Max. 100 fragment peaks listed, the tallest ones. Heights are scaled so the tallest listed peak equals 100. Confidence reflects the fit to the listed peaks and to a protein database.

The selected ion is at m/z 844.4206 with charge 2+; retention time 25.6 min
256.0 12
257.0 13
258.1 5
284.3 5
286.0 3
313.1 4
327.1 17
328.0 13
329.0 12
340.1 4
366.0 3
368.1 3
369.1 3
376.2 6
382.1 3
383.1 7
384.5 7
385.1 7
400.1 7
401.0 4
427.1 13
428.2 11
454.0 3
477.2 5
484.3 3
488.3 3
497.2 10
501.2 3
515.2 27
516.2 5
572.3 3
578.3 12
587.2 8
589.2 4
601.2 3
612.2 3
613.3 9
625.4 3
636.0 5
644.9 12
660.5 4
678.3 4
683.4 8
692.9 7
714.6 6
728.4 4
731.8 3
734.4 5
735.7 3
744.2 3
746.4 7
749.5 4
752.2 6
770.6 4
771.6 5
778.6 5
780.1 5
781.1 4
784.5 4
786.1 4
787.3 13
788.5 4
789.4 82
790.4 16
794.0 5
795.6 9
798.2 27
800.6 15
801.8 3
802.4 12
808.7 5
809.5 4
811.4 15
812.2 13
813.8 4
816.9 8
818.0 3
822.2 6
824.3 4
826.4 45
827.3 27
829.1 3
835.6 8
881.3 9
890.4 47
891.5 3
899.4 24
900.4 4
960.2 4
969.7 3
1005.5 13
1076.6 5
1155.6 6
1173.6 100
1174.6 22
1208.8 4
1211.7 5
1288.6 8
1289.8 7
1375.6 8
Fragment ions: 376.2 (y1 +K(+229.16)), 477.2 (y2 +T), 789.4 (y5 +PTN), 890.4 (y6 +T), 1005.5 (y7 +D), 1076.6 (y8 +A), 1173.6 (y9 +P), 1288.6 (y10 +D), 644.9 (y10++), 1375.6 (y11 +S), 313.1 (b3 +SPQ), 400.1 (b4 +S), 515.2 (b5 +D), 612.2 (b6 +P), 683.4 (b7 +A), 798.2 (b8 +D), 899.4 (b9 +T), 1155.6 (y9-H2O), 578.3 (y9-H2O++), 382.1 (b4-H2O), 383.1 (b4-NH3), 497.2 (b5-H2O), 881.3 (b9-H2O), 516.2 (b5 M+1), 790.4 (y5 M+1), 891.5 (y6 M+1), 900.4 (b9 M+1), 1174.6 (y9 M+1)
Candidate: SPQSDPADTPTNTK(+229.16) - 99%
Modified residues: a TMT 6/10/11-plex tag on K14
Elemental formula: C67[13C]4H115N18[15N]O28
Theoretical neutral mass: 1686.8263 Da
Precursor error: +0.2 ppm
Matched intensity: 49%
Cleavages seen: 9 of 13
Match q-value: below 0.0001
Source protein: Proliferation marker protein Ki-67 (MKI67, P46013)
Protein positions: 1861-1874

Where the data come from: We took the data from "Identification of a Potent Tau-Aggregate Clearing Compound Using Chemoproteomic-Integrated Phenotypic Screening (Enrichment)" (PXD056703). The sample was taken from Homo sapiens. Live SH-SY5Y cells treated with probe (5 µM) ± competitor (25 µM) 30 min; lysis, CuAAC click to biotin-azide, MeOH/CHCl3 precipitation, reduction/alkylation, streptavidin enrichment, on-bead trypsin digestion, TMT labelling, fractionation; Orbitrap Fusion Lumos. Recorded for this sample: strain: SH-SY5Y; material: cell lysate; extract: streptavidin enrichment of probe-labelled proteins. The proteins were cleaved with trypsin. Acquisition: CID on Orbitrap Fusion Lumos. Fragment tolerance: 0.5 m/z.